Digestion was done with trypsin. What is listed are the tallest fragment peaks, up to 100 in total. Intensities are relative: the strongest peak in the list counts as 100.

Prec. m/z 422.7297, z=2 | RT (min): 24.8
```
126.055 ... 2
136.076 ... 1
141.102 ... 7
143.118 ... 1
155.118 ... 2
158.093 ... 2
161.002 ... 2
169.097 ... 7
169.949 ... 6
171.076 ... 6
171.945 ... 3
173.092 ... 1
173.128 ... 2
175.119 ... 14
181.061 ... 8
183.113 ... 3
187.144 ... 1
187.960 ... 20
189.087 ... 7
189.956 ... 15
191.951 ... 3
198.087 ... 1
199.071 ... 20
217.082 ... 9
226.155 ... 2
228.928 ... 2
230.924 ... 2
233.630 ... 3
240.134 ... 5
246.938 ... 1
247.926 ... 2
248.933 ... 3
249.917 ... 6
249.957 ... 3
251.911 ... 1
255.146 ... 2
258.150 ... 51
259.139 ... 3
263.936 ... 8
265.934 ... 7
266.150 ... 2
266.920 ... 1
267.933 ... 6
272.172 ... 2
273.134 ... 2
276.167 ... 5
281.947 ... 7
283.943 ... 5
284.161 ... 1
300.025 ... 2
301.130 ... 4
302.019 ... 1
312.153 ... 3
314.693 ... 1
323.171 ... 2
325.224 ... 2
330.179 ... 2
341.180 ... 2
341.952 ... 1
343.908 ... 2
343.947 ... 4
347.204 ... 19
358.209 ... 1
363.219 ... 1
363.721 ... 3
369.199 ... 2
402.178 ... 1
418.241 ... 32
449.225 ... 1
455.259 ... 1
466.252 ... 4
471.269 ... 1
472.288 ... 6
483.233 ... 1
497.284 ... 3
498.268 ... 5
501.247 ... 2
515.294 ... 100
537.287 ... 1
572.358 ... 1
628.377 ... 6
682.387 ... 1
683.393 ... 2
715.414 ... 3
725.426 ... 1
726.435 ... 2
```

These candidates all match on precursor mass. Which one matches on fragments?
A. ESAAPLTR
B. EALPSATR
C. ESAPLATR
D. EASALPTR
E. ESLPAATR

Chosen: E (ESLPAATR). For the b and y ions, the match counts are 7 for A, 6 for B, 8 for C, 4 for D and 11 for E.

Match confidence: 99%
Ions assigned:
- 141.102: internal PA-CO
- 158.093: y1-NH3
- 169.097: internal PA
- 173.092: internal AT
- 175.119: y1
- 189.087: a2
- 199.071: b2-H2O
- 217.082: b2
- 240.134: internal PAA
- 258.150: y5++
- 259.139: y2-NH3
- 276.167: y2
- 312.153: b3-H2O
- 314.693: y6++
- 330.179: y3-NH3
- 341.180: internal PAAT
- 347.204: y3
- 358.209: y7++
- 418.241: y4
- 497.284: y5-H2O
- 498.268: y5-NH3
- 515.294: y5
- 628.377: y6
- 715.414: y7
Probably co-isolated: HYTVIDAPGHR [z=3] - b2 301.130, y3 369.199, b3 402.178, y4 466.252, b4 501.247, y5 537.287